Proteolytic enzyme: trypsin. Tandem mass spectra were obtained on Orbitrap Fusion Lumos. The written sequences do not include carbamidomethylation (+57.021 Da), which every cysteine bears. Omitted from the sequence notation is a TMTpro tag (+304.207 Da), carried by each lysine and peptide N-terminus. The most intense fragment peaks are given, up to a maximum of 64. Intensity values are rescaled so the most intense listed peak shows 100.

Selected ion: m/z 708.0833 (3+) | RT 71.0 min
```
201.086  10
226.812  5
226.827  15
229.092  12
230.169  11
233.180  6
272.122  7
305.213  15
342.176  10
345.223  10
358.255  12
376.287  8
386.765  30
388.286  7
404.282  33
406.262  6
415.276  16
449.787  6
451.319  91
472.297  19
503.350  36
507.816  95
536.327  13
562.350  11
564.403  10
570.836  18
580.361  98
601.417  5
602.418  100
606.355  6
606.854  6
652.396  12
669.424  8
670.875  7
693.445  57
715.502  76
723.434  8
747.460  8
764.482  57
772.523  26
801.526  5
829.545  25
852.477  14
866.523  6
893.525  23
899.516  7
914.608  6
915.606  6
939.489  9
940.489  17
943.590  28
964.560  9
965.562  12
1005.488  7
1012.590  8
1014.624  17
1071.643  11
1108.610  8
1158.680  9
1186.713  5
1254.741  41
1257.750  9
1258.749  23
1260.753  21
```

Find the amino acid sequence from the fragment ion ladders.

The precursor, m/z 708.0833 with charge state 3+, has neutral mass 2121.228 Da.

The y series goes from the C-terminus, and its starting value is water plus a proton (19.018):
y1 451.319: +432.301 = K(+304.21)
y2 580.361: +129.042 = E
y3 693.445: +113.084 = L/I
y4 764.482: +71.037 = A
y5 893.525: +129.043 = E
y6 964.560: +71.035 = A
y8 1108.610: +144.050 = a gap consistent with G + S
Remaining mass between the last y ion and MH+: 1013.63 = unidentified residues

b series, N-terminal end first, starting from the mass of a proton (1.007):
b1 404.282: +403.275 = V with the terminal +304.21
b2 503.350: +99.068 = V
b3 602.418: +99.068 = V
b4 715.502: +113.084 = L/I
b5 772.523: +57.021 = G
b6 829.545: +57.022 = G
b7 943.590: +114.045 = N
b8 1014.624: +71.034 = A
b9 1071.643: +57.019 = G
b10 1158.680: +87.037 = S

The match is VVVLGGNAGSAEALEK (calculated mass 2121.229 Da). Telling L from I takes more than these masses.

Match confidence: 99%
Interpreted peaks:
201.086 → int AE
229.092 → int GGN
272.122 → int AEA
305.213 → tag ion
342.176 → int LGGN
376.287 → a1
404.282 → b1
451.319 → y1
503.350 → b2
562.350 → y2-H2O
580.361 → y2
602.418 → b3
693.445 → y3
715.502 → b4
747.460 → y4-NH3
764.482 → y4
772.523 → b5
829.545 → b6
893.525 → y5
943.590 → b7
964.560 → y6
1014.624 → b8
1071.643 → b9
1108.610 → y8
1158.680 → b10